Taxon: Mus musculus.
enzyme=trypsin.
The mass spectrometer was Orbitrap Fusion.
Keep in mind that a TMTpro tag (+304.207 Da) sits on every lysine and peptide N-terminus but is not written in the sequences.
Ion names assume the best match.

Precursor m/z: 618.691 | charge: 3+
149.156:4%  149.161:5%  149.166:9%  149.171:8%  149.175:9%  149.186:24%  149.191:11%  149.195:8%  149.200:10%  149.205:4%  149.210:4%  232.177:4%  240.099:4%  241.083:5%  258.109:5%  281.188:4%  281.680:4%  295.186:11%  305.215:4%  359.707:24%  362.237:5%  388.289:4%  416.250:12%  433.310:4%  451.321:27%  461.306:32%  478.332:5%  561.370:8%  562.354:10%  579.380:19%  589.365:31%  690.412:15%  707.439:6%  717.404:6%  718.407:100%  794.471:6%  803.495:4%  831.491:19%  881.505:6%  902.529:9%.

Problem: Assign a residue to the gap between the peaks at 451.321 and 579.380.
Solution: The two peaks differ by 128.059; this matches glutamine (Q), residue mass 128.059.

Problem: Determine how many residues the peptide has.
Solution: 12 residues long.

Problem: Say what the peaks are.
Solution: {"y_1": 451.321, "y_2": 579.380, "y_3": 707.439, "y_4": 794.471, "y_5": 881.505, "b_1": 362.237, "b_2": 461.306, "b_3": 589.365, "b_4": 718.407, "b_5": 831.491, "b_6": 902.529, "y_2-17": 562.354, "y_2-17(2+)": 281.680, "y_3-17": 690.412, "a_2": 433.310, "a_3": 561.370, "a_5": 803.495, "internal QE-18": 240.099, "internal QE": 258.109, "cleaved tag": 305.215}

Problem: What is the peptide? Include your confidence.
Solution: GVQELAASSQQK
Match probability: 0.99
Other candidates: -